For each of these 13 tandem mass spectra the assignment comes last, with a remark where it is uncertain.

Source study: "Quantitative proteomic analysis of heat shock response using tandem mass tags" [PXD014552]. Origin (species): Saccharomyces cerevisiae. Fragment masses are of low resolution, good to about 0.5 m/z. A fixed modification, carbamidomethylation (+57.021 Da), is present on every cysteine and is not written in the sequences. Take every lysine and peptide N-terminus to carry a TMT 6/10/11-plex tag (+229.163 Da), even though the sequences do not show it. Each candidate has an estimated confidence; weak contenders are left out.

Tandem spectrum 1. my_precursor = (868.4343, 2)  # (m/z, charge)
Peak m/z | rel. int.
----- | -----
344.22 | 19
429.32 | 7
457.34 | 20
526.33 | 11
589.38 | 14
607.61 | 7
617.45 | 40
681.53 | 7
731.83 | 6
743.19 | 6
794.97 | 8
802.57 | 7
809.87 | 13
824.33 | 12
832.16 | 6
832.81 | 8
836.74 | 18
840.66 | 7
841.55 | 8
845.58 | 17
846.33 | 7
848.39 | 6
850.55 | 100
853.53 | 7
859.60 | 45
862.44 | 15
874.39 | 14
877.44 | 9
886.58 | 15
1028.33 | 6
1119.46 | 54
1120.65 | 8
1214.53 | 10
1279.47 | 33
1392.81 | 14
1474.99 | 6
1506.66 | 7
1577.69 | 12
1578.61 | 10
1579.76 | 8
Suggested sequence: NLCPCPGWFISR
Assignment confidence: secure
Lower-ranked matches: -
Interpreted peaks:
b1+ 344.22
a2+ 429.32
b2+ 457.34
a3+ 589.38
b3+ 617.45
parent-H2O++ 859.60
y7+ 862.44
b5+ 874.39
b7+ 1028.33
y9+ 1119.46
y9+ iso1 1120.65
b8+ 1214.53
y10+ 1279.47
y11+ 1392.81

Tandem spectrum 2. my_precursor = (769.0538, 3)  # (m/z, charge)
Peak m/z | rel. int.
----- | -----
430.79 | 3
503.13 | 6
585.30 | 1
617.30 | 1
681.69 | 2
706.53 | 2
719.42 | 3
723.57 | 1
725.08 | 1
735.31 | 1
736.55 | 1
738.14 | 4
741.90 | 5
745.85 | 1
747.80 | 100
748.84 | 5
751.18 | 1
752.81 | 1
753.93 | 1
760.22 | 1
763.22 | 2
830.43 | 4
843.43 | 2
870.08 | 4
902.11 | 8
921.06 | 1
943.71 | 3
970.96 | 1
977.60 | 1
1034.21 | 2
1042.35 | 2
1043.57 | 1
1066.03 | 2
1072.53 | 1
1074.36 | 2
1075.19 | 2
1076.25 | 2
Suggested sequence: no reliable match

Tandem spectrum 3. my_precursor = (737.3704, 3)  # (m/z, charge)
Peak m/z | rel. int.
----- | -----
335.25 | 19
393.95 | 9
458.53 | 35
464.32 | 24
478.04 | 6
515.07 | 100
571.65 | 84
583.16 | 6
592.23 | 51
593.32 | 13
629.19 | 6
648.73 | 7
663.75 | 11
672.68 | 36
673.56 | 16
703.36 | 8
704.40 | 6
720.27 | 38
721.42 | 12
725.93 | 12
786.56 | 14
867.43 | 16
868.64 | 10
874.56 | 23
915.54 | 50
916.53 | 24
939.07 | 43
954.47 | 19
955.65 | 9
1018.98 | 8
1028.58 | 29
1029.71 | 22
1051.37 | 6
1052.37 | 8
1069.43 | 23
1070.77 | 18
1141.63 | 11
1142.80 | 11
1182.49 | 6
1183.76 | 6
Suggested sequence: SNEILEIIDSFQQECR
Assignment confidence: secure
Lower-ranked matches: -
Interpreted peaks:
y2+ 335.25
b5++ 393.95
b6++ 458.53
y3+ 464.32
y7++ 478.04
b7++ 515.07
b8++ 571.65
y4+ 592.23
y4+ iso1 593.32
b9++ 629.19
y10++ 648.73
b10++ 672.68
y5-NH3+ 703.36
y5+ 720.27
y5+ iso1 721.42
b5+ 786.56
y6+ 867.43
b6+ 915.54
b6+ iso1 916.53
y7+ 954.47
y7+ iso1 955.65
b15++ 1018.98
b7+ 1028.58
b7+ iso1 1029.71
y8-H2O+ 1051.37
y8-NH3+ 1052.37
y8+ 1069.43
b8+ 1141.63
y9+ 1182.49

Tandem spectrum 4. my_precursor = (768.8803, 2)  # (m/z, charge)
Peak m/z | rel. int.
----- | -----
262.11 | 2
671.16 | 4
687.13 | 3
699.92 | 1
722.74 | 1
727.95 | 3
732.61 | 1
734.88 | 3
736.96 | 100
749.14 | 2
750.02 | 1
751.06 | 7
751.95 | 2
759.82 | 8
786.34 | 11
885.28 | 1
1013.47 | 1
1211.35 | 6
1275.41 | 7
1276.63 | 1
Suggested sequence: DVNLDVQM[+15.9949]DSR
Assignment confidence: secure
Lower-ranked matches: -
Interpreted peaks:
y2+ 262.11
b4+ 671.16
y6+ 751.06
y6+ iso1 751.95
parent-H2O++ 759.82
b5+ 786.34
b6+ 885.28
b7+ 1013.47
b9+ 1275.41

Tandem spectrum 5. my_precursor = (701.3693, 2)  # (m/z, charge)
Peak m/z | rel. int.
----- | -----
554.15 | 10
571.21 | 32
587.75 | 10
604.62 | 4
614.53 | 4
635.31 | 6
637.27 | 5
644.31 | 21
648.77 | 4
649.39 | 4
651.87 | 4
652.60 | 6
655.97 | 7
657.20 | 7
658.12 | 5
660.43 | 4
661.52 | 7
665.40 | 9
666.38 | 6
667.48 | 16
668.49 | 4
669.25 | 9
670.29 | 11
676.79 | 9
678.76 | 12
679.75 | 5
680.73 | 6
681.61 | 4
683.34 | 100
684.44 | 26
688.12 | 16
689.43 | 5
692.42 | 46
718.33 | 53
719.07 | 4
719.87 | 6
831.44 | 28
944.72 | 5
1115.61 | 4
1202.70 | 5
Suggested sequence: no peptide assigned

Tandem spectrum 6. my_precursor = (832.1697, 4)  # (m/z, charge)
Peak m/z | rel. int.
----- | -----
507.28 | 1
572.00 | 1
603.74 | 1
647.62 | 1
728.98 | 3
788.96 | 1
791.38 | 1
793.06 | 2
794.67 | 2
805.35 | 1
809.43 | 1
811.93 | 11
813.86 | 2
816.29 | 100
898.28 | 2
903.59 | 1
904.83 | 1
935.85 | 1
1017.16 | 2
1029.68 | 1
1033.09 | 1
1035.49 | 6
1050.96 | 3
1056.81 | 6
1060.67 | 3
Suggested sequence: unidentified

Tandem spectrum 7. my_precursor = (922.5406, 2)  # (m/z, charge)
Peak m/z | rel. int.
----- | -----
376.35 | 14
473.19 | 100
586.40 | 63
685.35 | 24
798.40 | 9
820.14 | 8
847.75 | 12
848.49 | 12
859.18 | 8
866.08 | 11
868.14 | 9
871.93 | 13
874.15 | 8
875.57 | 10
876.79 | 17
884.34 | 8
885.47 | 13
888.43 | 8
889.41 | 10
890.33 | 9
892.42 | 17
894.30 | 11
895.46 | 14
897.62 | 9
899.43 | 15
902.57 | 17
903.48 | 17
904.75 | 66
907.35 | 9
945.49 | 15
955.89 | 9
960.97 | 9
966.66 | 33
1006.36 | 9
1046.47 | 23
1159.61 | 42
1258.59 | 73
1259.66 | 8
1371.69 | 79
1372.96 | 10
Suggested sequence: no confident match

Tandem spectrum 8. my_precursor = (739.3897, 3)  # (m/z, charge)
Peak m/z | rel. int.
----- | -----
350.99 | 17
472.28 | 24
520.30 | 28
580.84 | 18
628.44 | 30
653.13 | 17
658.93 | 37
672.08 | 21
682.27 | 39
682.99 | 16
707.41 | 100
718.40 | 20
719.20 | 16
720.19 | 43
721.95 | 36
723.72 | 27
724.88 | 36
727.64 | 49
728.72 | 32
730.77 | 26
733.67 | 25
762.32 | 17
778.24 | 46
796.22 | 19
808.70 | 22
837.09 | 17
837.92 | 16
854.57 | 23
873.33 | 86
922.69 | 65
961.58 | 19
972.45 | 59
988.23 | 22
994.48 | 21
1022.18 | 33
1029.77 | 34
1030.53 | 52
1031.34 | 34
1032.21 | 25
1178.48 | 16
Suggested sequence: ANERLPESESLCEVVVR
Assignment confidence: secure
Lower-ranked matches: -
Interpreted peaks:
b4++ 350.99
y4+ 472.28
b7++ 520.30
b9++ 628.44
b10++ 672.08
parent-H2O+++ 733.67
b12++ 808.70
y14++ 837.09
b13++ 873.33
b14++ 922.69
y8+ 961.58
b15++ 972.45

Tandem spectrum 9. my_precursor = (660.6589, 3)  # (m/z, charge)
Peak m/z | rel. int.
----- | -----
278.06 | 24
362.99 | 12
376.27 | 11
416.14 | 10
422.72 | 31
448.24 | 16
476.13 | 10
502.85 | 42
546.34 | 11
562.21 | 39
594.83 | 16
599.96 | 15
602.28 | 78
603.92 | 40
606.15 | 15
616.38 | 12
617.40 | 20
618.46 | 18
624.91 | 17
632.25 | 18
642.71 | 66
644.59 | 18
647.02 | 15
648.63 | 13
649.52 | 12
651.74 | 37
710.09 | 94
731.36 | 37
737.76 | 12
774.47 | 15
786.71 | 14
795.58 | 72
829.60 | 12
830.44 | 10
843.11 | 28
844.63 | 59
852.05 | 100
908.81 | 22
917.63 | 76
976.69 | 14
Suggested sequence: GEDSLLCSDLVNGLMQ
Assignment confidence: secure
Lower-ranked matches: -
Interpreted peaks:
y2+ 278.06
b2+ 416.14
y4+ 448.24
b8++ 546.34
y5+ 562.21
b9-H2O++ 594.83
b9++ 603.92
b11++ 710.09
b5+ 731.36
y7+ 774.47
b13++ 795.58
b14-H2O++ 843.11
b6+ 844.63
b14++ 852.05
b15++ 917.63

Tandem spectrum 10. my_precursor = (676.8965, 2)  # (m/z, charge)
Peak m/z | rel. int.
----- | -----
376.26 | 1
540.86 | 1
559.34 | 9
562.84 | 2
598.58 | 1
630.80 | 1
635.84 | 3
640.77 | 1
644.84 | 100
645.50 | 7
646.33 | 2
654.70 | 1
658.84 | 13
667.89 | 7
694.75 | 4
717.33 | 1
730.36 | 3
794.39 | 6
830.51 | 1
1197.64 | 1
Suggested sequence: no confident match

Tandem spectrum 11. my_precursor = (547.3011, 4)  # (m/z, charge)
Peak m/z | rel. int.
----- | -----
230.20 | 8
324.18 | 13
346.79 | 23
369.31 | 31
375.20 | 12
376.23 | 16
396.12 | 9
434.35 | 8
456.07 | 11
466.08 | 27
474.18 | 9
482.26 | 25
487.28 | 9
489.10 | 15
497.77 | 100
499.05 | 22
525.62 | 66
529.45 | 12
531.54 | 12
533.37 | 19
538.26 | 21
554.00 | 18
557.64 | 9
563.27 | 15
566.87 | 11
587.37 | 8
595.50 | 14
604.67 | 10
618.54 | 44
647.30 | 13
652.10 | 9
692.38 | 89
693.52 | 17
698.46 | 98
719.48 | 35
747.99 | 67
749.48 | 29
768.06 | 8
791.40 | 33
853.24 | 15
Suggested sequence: GFEEVCEKGPLIGHR
Assignment confidence: secure
Lower-ranked matches: -
Interpreted peaks:
y6++ or b4++ 346.79
y3+ 369.31
y7++ 375.20
b2+ 434.35
y4+ 482.26
y8++ 554.00
b3+ 563.27
y5+ 595.50
y9++ 618.54
y6+ or b4+ 692.38
y10++ 698.46
b8++ 719.48
y11++ or b9++ 747.99
y7+ 749.48
b5+ 791.40
b11++ 853.24

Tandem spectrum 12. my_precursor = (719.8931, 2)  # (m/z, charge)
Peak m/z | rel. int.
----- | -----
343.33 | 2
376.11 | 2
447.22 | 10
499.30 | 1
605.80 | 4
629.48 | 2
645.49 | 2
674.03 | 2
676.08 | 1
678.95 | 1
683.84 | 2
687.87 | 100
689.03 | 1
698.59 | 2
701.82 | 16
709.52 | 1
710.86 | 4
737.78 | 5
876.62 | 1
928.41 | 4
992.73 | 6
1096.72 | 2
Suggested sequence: unidentified

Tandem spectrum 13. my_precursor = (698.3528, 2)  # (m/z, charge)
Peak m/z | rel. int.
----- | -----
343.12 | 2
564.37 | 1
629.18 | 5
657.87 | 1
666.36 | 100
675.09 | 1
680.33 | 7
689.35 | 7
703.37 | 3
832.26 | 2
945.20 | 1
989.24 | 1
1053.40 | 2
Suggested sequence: no confident match